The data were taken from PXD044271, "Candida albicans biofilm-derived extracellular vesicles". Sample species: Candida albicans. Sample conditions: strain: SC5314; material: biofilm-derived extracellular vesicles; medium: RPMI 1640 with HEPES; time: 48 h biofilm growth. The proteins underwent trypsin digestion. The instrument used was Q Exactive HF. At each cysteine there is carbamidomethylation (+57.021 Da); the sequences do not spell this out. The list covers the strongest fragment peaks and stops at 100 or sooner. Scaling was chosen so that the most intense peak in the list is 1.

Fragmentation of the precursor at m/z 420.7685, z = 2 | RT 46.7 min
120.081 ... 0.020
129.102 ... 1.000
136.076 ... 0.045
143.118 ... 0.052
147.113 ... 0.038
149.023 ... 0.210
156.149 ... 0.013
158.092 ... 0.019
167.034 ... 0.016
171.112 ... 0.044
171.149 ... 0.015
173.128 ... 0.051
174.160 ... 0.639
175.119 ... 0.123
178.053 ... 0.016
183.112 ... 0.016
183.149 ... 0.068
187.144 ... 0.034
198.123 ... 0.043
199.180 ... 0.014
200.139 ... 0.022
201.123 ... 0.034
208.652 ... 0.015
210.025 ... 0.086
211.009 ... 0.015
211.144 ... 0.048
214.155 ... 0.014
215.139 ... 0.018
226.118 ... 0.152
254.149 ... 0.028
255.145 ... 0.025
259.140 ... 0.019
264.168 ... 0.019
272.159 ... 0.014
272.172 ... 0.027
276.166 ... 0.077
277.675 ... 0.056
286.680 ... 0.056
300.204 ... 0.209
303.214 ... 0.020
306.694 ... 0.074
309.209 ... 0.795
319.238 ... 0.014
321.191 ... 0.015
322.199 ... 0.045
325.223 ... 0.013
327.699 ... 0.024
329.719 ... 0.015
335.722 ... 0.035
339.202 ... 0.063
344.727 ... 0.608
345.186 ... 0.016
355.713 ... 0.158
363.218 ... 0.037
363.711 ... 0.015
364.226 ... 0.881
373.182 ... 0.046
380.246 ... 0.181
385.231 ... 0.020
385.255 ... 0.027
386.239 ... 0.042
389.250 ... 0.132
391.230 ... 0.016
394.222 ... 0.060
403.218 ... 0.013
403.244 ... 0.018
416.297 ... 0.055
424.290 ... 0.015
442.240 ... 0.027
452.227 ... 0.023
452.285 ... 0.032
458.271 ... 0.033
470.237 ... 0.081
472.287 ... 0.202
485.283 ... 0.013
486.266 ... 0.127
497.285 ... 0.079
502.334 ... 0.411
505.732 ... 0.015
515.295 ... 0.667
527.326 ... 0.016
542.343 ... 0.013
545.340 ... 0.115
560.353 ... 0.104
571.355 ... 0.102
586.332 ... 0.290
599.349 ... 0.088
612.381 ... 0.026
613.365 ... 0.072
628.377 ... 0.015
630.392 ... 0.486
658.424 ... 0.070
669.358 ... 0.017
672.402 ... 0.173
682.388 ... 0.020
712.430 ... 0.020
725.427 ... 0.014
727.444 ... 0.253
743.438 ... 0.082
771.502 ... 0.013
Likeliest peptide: LPQLITR
How sure: very strong, 99%
Matched intensity: 28%
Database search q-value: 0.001
Protein: Extent of cell elongation protein 1 (ECE1, Q07730)
Position in protein: 208-214
Precursor neutral mass: 839.522 Da
Residues whose order the peaks leave open: none
Assignments:
175.119 y1
276.166 y2
389.250 y3
502.334 y4
630.392 y5
727.444 y6
364.226 y6++
211.144 b2
339.202 b3
452.285 b4
158.092 y1-NH3
259.140 y2-NH3
612.381 y5-H2O
613.365 y5-NH3
306.694 y5-H2O++
355.713 y6-NH3++
321.191 b3-H2O
183.149 a2
424.290 a4